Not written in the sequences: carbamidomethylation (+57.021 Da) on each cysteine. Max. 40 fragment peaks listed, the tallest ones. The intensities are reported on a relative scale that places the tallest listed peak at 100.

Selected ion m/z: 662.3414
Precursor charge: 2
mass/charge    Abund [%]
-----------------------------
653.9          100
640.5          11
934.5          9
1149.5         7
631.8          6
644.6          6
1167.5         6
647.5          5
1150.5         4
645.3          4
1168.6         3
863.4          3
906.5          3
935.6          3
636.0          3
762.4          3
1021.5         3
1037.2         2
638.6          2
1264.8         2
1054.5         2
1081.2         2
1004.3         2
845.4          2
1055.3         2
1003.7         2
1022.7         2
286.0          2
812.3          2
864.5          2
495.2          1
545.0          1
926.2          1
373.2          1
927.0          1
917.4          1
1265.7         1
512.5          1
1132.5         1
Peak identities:
1167.5  y_10
762.4  b_6
863.4  b_7
934.5  b_8
1021.5  b_9
495.2  b_4-NH3
906.5  a_8
864.5  b_7 13C
935.6  b_8 13C
1022.7  b_9 13C
1168.6  y_10 13C
Proposed peptide: RLQNSYTASQR
Probability: 0.99
Modified residues: none
Formula: C54H90N20O19
Monoisotopic mass: 1322.6691 Da
Error: -0.7 ppm
Intensity explained: 17%
Bond coverage: 5 of 10
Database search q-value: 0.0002
Source protein: Tight junction-associated protein 1 (TJAP1, Q5JTD0)
Protein positions: 97-107
Species: Homo sapiens
Precursor neutral mass: 1322.668 Da

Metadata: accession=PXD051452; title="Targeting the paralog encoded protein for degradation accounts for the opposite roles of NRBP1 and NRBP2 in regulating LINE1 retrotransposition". The sample was sourced from Homo sapiens. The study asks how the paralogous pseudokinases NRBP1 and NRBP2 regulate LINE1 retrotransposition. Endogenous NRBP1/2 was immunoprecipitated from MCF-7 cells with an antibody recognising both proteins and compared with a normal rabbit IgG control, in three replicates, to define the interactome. Sample details: strain: MCF-7; material: cells; extract: immunoprecipitate, in-gel trypsin digest. The peptides come from proteins digested with trypsin. Fragment m/z values are accurate only to about 0.5.